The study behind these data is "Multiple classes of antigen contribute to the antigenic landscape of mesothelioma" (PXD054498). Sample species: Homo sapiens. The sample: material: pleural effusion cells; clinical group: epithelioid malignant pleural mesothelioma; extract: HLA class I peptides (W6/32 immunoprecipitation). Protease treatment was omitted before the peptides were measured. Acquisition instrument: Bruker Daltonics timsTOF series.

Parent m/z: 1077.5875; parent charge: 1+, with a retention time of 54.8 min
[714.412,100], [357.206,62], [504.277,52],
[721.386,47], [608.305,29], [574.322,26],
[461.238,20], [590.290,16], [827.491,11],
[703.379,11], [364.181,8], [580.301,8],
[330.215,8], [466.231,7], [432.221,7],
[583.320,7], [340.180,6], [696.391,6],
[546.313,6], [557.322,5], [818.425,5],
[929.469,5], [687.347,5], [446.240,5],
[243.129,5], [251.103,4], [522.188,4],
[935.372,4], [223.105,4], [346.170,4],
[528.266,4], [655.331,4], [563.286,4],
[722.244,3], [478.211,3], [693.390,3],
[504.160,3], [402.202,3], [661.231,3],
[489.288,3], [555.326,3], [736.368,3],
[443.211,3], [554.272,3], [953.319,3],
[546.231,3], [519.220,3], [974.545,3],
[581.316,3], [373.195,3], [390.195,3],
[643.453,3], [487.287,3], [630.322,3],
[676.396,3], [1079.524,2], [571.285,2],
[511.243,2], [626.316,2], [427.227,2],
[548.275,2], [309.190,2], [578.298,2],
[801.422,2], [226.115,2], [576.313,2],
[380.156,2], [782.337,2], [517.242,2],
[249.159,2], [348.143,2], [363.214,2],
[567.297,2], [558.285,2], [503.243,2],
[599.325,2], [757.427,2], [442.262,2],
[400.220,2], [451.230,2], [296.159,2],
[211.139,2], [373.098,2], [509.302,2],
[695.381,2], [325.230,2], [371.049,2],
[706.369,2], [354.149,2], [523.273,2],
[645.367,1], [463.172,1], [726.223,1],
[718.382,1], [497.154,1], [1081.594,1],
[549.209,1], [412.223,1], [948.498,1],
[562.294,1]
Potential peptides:
1) SYIPIFPQL [0.80]
2) SYIPLFPQL [0.20]
Mass alone cannot separate the I and L versions.
Measured neutral mass: 1076.580 Da
Labelled peaks (top candidate): y6 at 714.412, y3 at 357.206, y4 at 504.277, b6 at 721.386, b5 at 574.322, b4 at 461.238, y7 at 827.491, b6-H2O at 703.379, b3 at 364.181, internal PIFPQ at 583.320, b7 at 818.425, b8-NH3 at 929.469, b2 at 251.103, a2 at 223.105, a6 at 693.390, b4-H2O at 443.211, internal YIPI at 487.287, internal PQ at 226.115, internal IP at 211.139